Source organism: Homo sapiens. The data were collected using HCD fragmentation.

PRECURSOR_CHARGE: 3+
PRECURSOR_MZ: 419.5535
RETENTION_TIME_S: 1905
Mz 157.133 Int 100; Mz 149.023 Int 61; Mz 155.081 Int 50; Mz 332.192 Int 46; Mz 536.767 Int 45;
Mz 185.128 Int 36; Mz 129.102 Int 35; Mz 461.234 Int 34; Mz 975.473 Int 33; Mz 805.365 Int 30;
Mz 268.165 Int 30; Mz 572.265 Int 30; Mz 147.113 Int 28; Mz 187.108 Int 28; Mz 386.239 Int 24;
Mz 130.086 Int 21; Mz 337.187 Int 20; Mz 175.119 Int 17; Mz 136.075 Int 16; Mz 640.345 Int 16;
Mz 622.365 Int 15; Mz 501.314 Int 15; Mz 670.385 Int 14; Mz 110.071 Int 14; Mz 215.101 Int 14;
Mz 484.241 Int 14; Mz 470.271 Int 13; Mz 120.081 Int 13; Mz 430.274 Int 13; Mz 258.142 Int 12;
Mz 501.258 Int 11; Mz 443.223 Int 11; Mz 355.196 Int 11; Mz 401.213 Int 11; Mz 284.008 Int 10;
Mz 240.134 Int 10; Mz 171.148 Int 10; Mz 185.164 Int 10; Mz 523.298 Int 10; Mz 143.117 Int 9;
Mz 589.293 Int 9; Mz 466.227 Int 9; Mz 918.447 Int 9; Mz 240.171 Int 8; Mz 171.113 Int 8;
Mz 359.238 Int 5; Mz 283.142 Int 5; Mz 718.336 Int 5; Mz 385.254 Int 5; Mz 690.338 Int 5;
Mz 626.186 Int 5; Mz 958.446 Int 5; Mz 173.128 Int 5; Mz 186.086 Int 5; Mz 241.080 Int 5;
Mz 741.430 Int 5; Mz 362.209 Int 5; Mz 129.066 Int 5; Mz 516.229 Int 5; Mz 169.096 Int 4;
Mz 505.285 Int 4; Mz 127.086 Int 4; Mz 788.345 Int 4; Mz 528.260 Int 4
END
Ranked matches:
- ALPGLSEQEGQK, confident
Modified residues: none | Calculated monoisotopic mass: 1255.6408 Da | Precursor mass error: -1.7 ppm | Matched intensity: 58% | From protein: Glypican-1 (GPC1, P35052) | Position in protein: 517-528 | Precursor neutral mass: 1255.639 Da | Order not fixed by the main ion series: A1-L2, G10-Q11
Ion assignments:
a2 157.13
int PG 155.08
y3 332.19
y10^2 536.77
b2 185.13
y1-H2O 129.10
y4 461.23
y9 975.47
y7 805.37
int LPG 268.17
y5-NH3 572.27
y1 147.11
y1-NH3 130.09
int PGLSE 484.24
y2-NH3 258.14
y4-H2O 443.22
int PGLS 355.20
int GL-CO 143.12
y5 589.29
y8 918.45
int GL 171.11
y6 718.34
y9-NH3 958.45
int GQ 186.09
int PG-CO 127.09
y7-NH3 788.35